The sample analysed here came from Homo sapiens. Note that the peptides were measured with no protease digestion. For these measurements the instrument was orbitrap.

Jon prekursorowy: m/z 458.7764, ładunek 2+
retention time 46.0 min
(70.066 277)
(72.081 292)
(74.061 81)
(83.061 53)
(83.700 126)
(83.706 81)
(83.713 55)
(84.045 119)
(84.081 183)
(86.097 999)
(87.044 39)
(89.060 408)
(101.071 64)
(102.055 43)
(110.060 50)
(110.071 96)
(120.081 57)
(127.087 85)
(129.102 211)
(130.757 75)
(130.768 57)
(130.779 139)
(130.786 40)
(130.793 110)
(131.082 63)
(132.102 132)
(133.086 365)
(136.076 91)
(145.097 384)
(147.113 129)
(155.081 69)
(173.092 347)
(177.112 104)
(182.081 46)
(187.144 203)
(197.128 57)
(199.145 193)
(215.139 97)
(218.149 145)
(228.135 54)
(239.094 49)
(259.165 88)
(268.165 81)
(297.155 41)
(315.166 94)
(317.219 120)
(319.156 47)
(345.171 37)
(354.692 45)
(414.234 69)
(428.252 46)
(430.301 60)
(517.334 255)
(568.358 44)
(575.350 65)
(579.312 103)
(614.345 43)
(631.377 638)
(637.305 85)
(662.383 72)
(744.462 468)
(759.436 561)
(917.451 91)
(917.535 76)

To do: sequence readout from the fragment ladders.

The precursor at m/z 458.7764, charge 2+, has a neutral mass of 915.538 Da.

y series read C-terminus first; origin at water plus a proton (19.018):
y1 147.113: +128.095 = K
y2 218.149: +71.036 = A
y3 317.219: +99.070 = V
y4 430.301: +113.082 = L/I
y5 517.334: +87.033 = S
y6 631.377: +114.043 = N
y7 744.462: +113.085 = L/I
Subtract the last y ion from the whole peptide (MH+): 172.08 = a gap that fits A + T (order open)

Putting the steps together: <172.08>LNSLVAK. This is not a full sequence. L = Leu or Ile.

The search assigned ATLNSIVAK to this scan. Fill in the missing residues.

Gap 172.08 -> AT (172.085)
The peptide's calculated mass is 915.539 Da.

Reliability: very strong, 99%
Explained peaks: 72.081 imm(V), 74.061 imm(T), 84.081 imm(K-NH3), 86.097 imm(L/I), 129.102 y1-H2O, 145.097 a2, 147.113 y1, 155.081 b2-H2O, 173.092 b2, 187.144 int. TL-CO, 197.128 int. TL-H2O, 215.139 int. TL, 218.149 y2, 228.135 int. LN, 268.165 b3-H2O, 297.155 int. LNS-H2O, 315.166 int. LNS, 317.219 y3, 414.234 int. NSIV, 428.252 int. LNSI, 430.301 y4, 517.334 y5, 614.345 y6-NH3, 631.377 y6, 744.462 y7